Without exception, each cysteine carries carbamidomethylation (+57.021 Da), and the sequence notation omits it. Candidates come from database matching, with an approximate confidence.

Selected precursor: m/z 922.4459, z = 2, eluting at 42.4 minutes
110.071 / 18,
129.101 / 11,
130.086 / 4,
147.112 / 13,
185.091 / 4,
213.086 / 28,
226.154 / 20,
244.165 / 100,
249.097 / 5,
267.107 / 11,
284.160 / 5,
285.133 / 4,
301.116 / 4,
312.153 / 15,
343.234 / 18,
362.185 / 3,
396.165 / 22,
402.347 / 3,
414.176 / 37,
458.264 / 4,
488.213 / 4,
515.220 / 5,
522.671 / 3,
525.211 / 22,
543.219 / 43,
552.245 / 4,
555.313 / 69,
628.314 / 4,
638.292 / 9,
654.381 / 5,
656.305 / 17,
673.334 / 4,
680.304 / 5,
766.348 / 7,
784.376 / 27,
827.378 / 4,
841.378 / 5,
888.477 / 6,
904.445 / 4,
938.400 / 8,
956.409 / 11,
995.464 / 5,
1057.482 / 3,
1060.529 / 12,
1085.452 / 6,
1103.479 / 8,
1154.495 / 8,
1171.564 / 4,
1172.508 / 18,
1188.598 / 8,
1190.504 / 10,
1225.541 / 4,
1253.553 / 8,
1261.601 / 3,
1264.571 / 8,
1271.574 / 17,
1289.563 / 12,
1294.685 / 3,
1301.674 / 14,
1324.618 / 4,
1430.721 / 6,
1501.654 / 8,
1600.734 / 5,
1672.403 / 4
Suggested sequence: EFHELQGDFSVPDVPK
Posterior probability: 99%
Formula: C84H122N20O27; Calculated mass: 1842.8788 Da; Neutral mass: 1842.877 Da
Marked peaks:
147.112 y(1)
244.165 y(2)
343.234 y(3)
458.264 y(4)
555.313 y(5)
654.381 y(6)
888.477 y(8)
1060.529 y(10)
1188.598 y(11)
1301.674 y(12)
1430.721 y(13)
414.176 b(3)
543.219 b(4)
656.305 b(5)
841.378 b(7)
956.409 b(8)
1103.479 b(9)
552.245 b(9)^2
1190.504 b(10)
1289.563 b(11)
1501.654 b(13)
1600.734 b(14)
129.101 y(1)-H2O
130.086 y(1)-NH3
226.154 y(2)-H2O
1171.564 y(11)-NH3
396.165 b(3)-H2O
525.211 b(4)-H2O
638.292 b(5)-H2O
766.348 b(6)-H2O
938.400 b(8)-H2O
1085.452 b(9)-H2O
1172.508 b(10)-H2O
1271.574 b(11)-H2O
185.091 PD-CO internal
213.086 PD internal
249.097 HE-H2O internal
267.107 HE internal
284.160 SVP internal
285.133 FH internal
301.116 QGD internal
312.153 VPD internal
110.071 imm. H

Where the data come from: Sample details: run type: standard. The spectra were recorded with HCD fragmentation. No biological sample was used; the peptides were synthesised.